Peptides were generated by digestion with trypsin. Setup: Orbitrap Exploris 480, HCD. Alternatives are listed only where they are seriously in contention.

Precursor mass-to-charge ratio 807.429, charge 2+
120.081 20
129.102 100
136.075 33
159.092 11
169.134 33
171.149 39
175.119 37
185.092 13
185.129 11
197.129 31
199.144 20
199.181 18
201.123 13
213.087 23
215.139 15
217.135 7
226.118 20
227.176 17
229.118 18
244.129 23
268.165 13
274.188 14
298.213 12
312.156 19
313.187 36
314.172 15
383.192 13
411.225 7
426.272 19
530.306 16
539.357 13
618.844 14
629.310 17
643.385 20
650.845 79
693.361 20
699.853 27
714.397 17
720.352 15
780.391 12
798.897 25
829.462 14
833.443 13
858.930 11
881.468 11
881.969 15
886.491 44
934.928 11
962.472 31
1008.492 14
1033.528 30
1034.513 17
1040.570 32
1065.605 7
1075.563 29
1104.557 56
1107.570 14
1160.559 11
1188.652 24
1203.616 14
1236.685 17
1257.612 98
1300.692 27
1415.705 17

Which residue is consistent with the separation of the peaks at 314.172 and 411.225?
Subtraction gives 97.053, which matches the residue mass of proline (P) (97.053).

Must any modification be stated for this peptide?
Yes. On the peptide: oxidation on M7.

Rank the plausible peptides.
* VVDPVAM(ox)GWLNQLR, 99%

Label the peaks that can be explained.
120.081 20 ?
129.102 100 ?
136.075 33 ?
159.092 11 imm(W)
169.134 33 ?
171.149 39 a(2)
175.119 37 y(1)
185.092 13 ?
185.129 11 ?
197.129 31 ?
199.144 20 b(2)
199.181 18 ?
201.123 13 ?
213.087 23 ?
215.139 15 ?
217.135 7 ?
226.118 20 ?
227.176 17 ?
229.118 18 ?
244.129 23 ?
268.165 13 internal-PVA
274.188 14 ?
298.213 12 ?
312.156 19 internal-VDP
313.187 36 ?
314.172 15 b(3)
383.192 13 internal-DPVA
411.225 7 b(4)
426.272 19 ?
530.306 16 y(4)
539.357 13 ?
618.844 14 y(11)-CH4SO++
629.310 17 ?
643.385 20 y(5)
650.845 79 y(11)++
693.361 20 ?
699.853 27 y(12)-NH3++
714.397 17 ?
720.352 15 ?
780.391 12 ?
798.897 25 ?
829.462 14 y(6)
833.443 13 ?
858.930 11 ?
881.468 11 ?
881.969 15 ?
886.491 44 y(7)
934.928 11 ?
962.472 31 ?
1008.492 14 ?
1033.528 30 y(8)
1034.513 17 ?
1040.570 32 y(9)-CH4SO
1065.605 7 ?
1075.563 29 ?
1104.557 56 y(9)
1107.570 14 ?
1160.559 11 ?
1188.652 24 ?
1203.616 14 y(10)
1236.685 17 y(11)-CH4SO
1257.612 98 ?
1300.692 27 y(11)
1415.705 17 y(12)

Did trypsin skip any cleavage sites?
There are none.